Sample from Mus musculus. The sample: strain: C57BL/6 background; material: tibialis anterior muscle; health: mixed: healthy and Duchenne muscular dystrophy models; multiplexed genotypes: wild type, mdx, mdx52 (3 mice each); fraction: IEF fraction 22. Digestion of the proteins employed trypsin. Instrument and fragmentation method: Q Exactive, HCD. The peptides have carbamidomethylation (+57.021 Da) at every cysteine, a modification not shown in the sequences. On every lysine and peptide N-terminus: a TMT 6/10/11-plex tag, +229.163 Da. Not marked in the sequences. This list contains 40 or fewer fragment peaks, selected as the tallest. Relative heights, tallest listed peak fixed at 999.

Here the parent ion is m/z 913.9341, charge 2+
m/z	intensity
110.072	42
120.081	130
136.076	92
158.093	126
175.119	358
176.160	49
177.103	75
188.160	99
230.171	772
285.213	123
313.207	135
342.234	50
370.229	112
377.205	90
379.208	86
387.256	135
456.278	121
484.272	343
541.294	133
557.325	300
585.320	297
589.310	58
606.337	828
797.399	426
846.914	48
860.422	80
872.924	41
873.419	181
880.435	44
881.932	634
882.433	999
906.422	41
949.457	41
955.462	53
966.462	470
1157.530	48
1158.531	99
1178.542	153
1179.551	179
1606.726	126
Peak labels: y1 +R (175.119); y3 +GF (379.208); y5 +NL (606.337); y9 (966.462); y11 +PD (1178.542); b1 +M[Oxidation] (377.205); y1-17 (158.093); y5-17 (589.310); b2-64 (370.229); b3-64 (484.272); b4-64 (585.320); b6-64 (797.399); b8-64 (955.462); b10-64 (1157.530); parent-64^2+ (881.932); imm(F) (120.081); cleaved tag (230.171); parent-64^2+ isotope (882.433); y11 isotope (1179.551)
Best match: M[Oxidation]GNTPDSASDNLGFR (0.90)
Calculated monoisotopic mass: 1825.8468 Da; Error: +3.8 ppm; Share of listed intensity explained: 75%; Organism: Mus musculus; Neutral mass: 1825.854 Da; Stretches of unproven order: G2-T4, P5-D6, S7-D10, N11-L12, G13-F14